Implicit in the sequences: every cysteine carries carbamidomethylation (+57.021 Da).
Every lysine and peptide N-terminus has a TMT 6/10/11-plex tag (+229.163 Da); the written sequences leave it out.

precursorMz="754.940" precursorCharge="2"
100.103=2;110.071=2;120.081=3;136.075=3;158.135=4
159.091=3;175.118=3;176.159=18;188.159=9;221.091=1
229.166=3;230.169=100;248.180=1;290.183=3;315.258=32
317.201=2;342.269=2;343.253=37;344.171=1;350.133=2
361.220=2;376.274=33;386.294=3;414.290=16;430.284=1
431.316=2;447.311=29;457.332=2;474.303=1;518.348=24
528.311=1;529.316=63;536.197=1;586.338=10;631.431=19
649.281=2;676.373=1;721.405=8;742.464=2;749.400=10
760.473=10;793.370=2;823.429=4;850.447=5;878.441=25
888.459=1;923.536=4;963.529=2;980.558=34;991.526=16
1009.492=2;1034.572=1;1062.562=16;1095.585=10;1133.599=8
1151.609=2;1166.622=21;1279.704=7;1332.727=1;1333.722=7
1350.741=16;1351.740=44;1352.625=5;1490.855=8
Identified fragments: y1 +K at 376.274, y2 +A at 447.311, y3 +A at 518.348, y4 +L at 631.431, y5 +E at 760.473, y6 +Y at 923.536, y7 +G at 980.558, y8 +D at 1095.585, y9 +A at 1166.622, b1 +I at 343.253, b2 +A at 414.290, b3 +D at 529.316, b4 +G at 586.338, b5 +Y at 749.400, b6 +E at 878.441, b7 +L at 991.526, b8 +A at 1062.562, b9 +A at 1133.599, y2-17 at 430.284, y5-18 at 742.464, y7-17 at 963.529, a1 at 315.258, a2 at 386.294, a5 at 721.405, a6 at 850.447, a8 at 1034.572, int GY at 221.091, int GYE at 350.133, Y immonium at 136.075, intact tag at 230.169
Sequence: IADGYELAAK [secure, 99%]
PTMs: only the fixed ones
Calculated mass: 1507.8652 Da
Intensity explained: 76%
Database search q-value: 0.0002
Neutral mass: 1507.865 Da

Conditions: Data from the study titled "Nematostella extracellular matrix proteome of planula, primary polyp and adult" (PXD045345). Sample: Nematostella vectensis. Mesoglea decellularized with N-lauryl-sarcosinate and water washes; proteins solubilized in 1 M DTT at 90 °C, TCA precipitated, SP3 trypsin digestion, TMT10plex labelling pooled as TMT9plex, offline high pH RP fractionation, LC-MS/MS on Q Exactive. Experimental condition: material: decellularized mesoglea (extracellular matrix). Proteolytic enzyme: trypsin. Measured on Q Exactive.